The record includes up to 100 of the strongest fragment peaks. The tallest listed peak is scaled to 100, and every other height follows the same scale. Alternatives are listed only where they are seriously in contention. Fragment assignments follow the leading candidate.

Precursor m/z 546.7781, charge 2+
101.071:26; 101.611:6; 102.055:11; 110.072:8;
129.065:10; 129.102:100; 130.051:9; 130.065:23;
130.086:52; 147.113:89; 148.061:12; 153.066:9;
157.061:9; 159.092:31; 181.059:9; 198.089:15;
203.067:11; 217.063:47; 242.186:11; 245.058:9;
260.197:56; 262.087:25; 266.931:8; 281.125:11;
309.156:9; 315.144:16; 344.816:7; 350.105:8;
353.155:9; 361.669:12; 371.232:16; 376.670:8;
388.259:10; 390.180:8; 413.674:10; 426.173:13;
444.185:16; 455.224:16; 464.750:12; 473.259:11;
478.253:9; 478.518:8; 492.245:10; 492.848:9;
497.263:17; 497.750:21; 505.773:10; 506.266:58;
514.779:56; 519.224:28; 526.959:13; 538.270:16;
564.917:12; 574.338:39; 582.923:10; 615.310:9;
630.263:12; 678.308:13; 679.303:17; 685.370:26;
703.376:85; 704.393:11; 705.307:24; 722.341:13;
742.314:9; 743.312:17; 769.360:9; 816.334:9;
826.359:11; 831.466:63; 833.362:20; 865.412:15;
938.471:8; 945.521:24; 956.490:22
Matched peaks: 101.071 -> imm(Q); 102.055 -> imm(E); 129.102 -> y1-H2O; 130.086 -> y1-NH3; 147.113 -> y1; 159.092 -> imm(W); 198.089 -> b2-CH4SO; 242.186 -> y2-H2O; 245.058 -> b2-NH3; 260.197 -> y2; 262.087 -> b2; 315.144 -> internal-WQ; 353.155 -> b5++; 371.232 -> y3-NH3; 388.259 -> y3; 390.180 -> b3; 444.185 -> internal-EWQ; 455.224 -> b4-CH4SO; 464.750 -> y7-NH3++; 473.259 -> y7++; 514.779 -> precursor-CH4SO++; 519.224 -> b4; 538.270 -> precursor-NH3++; 574.338 -> y4; 685.370 -> y5-H2O; 703.376 -> y5; 705.307 -> b5; 769.360 -> b6-CH4SO; 816.334 -> b6-NH3; 831.466 -> y6; 833.362 -> b6; 945.521 -> y7
Suggested sequence: M(+15.99)NKEWQLK
Match confidence: confident, 99%
Modifications: oxidation on M1
Elemental formula: C48H77N13O14S
Mass error: -1.6 ppm
Bonds covered: 7 of 7
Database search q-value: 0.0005
Source protein: Cytochrome c oxidase subunit 5A, mitochondrial (COX5A, P00424)
Position in protein: 124-131
Measured neutral mass: 1091.542 Da
Specificity: one end was not made by the enzyme

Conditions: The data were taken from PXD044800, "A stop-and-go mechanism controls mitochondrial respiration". This one is from Saccharomyces cerevisiae. The peptides come from proteins digested with trypsin. Measured on Orbitrap Exploris 480.